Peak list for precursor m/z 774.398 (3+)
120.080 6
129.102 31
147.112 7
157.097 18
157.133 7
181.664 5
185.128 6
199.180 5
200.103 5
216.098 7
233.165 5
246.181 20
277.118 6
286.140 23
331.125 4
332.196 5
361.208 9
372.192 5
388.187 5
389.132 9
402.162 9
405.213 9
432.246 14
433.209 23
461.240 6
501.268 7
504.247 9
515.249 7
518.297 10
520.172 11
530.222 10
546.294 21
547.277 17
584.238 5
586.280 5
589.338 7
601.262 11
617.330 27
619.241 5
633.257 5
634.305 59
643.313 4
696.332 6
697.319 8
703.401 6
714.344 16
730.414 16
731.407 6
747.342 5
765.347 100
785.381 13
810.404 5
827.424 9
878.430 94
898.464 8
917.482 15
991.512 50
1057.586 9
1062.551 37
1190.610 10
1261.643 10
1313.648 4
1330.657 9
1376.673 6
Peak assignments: 120.080 imm(F), 129.102 a2, 147.112 y1, 157.097 b2, 157.133 internal IA-CO, 185.128 internal IA, 200.103 internal AQ, 216.098 internal NT, 246.181 y2, 277.118 internal EF, 286.140 b3, 331.125 internal NTD, 332.196 internal FIA, 361.208 y3, 389.132 internal SDAD, 402.162 internal NTDA, 405.213 a4, 432.246 y4, 433.209 b4, 461.240 internal EFIA, 518.297 a5, 546.294 b5, 547.277 y5, 589.338 a6, 617.330 b6, 634.305 y6, 730.414 b7, 747.342 y7-H2O, 765.347 y7, 827.424 b8-NH3, 878.430 y8, 991.512 y9, 1062.551 y10, 1190.610 y11, 1261.643 y12, 1313.648 b13-NH3, 1330.657 b13, 1376.673 y13
ID: GVEFIAINTDAQALLMSDADVK
ID confidence: 0.99
Explained intensity: 79%
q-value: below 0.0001
From protein: Cell division protein FtsZ (ftsZ, P9WN95)
Protein positions: 34-55
Order taken from the database: G1-V2, N8-T9

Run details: organism=Mycobacterium tuberculosis H37Rv. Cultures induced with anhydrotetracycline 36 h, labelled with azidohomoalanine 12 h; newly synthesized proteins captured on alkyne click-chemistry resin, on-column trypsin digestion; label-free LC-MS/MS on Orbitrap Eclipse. The proteins had been digested by trypsin. Acquisition was done on Orbitrap Eclipse.